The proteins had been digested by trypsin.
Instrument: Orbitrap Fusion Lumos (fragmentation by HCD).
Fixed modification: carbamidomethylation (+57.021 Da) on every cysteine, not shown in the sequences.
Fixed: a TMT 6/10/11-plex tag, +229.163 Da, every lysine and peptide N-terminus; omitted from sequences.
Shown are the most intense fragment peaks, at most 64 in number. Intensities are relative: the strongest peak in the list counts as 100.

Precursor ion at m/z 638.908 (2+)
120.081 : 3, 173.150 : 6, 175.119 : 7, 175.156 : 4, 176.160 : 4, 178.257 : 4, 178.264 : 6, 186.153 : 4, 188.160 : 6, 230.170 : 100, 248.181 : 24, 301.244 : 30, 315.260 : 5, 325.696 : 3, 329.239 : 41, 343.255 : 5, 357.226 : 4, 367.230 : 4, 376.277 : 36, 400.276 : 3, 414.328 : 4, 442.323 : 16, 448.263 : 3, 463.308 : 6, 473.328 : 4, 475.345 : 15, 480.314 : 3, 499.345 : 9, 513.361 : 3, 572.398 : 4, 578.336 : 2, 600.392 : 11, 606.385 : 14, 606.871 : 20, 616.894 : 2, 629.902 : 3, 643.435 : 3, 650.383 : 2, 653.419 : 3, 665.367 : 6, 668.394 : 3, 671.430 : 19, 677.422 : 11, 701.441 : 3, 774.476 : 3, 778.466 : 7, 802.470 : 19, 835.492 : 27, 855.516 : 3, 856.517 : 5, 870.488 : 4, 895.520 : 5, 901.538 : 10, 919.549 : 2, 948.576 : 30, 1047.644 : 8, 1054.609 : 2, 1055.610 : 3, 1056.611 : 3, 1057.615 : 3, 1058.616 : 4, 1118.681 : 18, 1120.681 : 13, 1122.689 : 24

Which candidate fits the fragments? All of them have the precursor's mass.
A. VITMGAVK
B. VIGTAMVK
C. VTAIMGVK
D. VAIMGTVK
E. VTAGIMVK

Option: B; peptide: VIGTAMVK.

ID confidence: 0.99
Interpreted peaks: 376.277 [y1]; 475.345 [y2]; 606.385 [y3]; 677.422 [y4]; 778.466 [y5]; 835.492 [y6]; 948.576 [y7]; 329.239 [b1]; 442.323 [b2]; 499.345 [b3]; 600.392 [b4]; 671.430 [b5]; 802.470 [b6]; 901.538 [b7]; 653.419 [b5-H2O]; 301.244 [a1]; 414.328 [a2]; 572.398 [a4]; 643.435 [a5]; 774.476 [a6]; 629.902 [p-H2O^2+]; 230.170 [cleaved tag]